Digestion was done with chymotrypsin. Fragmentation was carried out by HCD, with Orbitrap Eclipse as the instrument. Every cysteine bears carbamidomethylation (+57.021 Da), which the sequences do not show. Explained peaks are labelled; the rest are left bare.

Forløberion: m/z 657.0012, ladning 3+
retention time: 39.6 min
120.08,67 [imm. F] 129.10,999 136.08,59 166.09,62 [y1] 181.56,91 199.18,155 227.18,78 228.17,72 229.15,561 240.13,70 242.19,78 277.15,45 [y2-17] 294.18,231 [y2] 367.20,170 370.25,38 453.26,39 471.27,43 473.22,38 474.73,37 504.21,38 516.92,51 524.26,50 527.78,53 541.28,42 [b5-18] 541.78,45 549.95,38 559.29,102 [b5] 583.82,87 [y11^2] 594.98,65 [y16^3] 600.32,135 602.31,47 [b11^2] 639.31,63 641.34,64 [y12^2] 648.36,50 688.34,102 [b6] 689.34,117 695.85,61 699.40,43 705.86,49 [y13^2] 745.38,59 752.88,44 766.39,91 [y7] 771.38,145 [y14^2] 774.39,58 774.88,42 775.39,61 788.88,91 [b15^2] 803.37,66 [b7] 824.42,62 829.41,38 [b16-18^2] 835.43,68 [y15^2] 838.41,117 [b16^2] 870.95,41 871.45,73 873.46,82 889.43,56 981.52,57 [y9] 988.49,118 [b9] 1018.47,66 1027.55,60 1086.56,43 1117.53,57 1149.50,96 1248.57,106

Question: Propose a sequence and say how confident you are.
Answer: ADIKMEN[Deamidated]GKSKGCGVVKF
Estimated probability: 0.99